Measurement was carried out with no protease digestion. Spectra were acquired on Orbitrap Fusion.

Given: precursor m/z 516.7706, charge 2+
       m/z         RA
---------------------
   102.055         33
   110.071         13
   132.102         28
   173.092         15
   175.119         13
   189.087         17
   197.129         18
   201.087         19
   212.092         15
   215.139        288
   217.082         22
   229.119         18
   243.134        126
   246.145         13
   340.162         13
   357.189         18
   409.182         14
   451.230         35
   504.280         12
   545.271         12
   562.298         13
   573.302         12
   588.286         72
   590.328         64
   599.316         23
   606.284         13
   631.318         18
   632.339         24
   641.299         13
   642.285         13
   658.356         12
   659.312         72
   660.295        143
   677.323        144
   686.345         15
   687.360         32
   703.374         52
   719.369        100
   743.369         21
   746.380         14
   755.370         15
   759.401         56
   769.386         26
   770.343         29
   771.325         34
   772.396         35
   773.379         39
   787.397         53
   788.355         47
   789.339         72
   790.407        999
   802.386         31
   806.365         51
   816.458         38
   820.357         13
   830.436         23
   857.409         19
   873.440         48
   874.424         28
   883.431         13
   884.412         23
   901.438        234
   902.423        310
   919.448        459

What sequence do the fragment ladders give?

Precursor neutral mass is 1031.527 Da (m/z 516.7706, charge state 2+).

Reading the y ions from the C-terminus, with water plus a proton (19.018) as the start:
y1 132.102: +113.084 = L/I
y2 246.145: +114.043 = N
y 590.328: +344.183 = unidentified residues
y 719.369: +129.041 = E
y 790.407: +71.038 = A
y 919.448: +129.041 = E
Last y ion to whole peptide (MH+): 113.09 = L/I

We read the b series from the N-terminus, starting from a proton (1.007):
b2 243.134: +242.127 = a mass that would fit E + L/I, or K + N
b 599.316: +356.182 = unidentified residues
b 686.345: +87.029 = S
b 787.397: +101.052 = T
b 901.438: +114.041 = N
What remains between the final b ion and the whole peptide (MH+, less water)? 113.09 = L/I

From b 599.316, y 590.328 and the neutral mass: 156.10 = R

The peptide comes out as LEAERSTNI, calculated mass 1031.525 Da. Note that the steps do not separate L from I.

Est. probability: 99%
What each peak is: 132.102 y1; 246.145 y2; 590.328 y5; 719.369 y6; 790.407 y7; 919.448 y8; 243.134 b2; 599.316 b5; 686.345 b6; 787.397 b7; 901.438 b8; 229.119 y2-17; 573.302 y5-17; 772.396 y7-18; 773.379 y7-17; 902.423 y8-17; 769.386 b7-18; 883.431 b8-18; 884.412 b8-17; 215.139 a2; 658.356 a6; 759.401 a7; 873.440 a8; 173.092 internal EA-28; 189.087 internal ST; 201.087 internal EA; 357.189 internal AER; 102.055 immonium E
Probable co-eluting peptide: GTADVHFER (2+, m/z 516.25): 175.119 y1; 451.230 y3; 588.286 y4; 687.360 y5; 802.386 y6